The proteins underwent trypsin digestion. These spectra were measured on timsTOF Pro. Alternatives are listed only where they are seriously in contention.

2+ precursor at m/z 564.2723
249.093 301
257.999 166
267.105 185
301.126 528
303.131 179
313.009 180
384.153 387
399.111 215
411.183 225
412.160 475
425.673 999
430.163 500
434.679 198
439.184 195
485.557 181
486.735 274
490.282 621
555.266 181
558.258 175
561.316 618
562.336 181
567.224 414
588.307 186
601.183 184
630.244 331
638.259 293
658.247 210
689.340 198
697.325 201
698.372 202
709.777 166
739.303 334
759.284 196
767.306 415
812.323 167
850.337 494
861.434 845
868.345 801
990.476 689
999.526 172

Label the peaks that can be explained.
m/z 490.282: y4
m/z 561.316: y5 +A
m/z 698.372: y6 +H
m/z 861.434: y7 +Y
m/z 990.476: y8 +E
m/z 267.105: b2 +HE
m/z 430.163: b3 +Y
m/z 567.224: b4 +H
m/z 638.259: b5 +A
m/z 767.306: b6 +E
m/z 384.153: b6^2
m/z 868.345: b7 +T
m/z 434.679: b7^2
m/z 486.735: y8-H2O^2
m/z 249.093: b2-H2O
m/z 412.160: b3-H2O
m/z 850.337: b7-H2O
m/z 425.673: b7-H2O^2
m/z 739.303: a6
m/z 555.266: prec-H2O^2
m/z 301.126: internal-YH

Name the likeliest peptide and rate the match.
- HEYHAETIK (secure, 99%)

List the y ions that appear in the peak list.
y4, y5, y6, y7 and y8.

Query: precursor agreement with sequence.
Referenced to the computed m/z of 564.2776, the error is -9.5 ppm.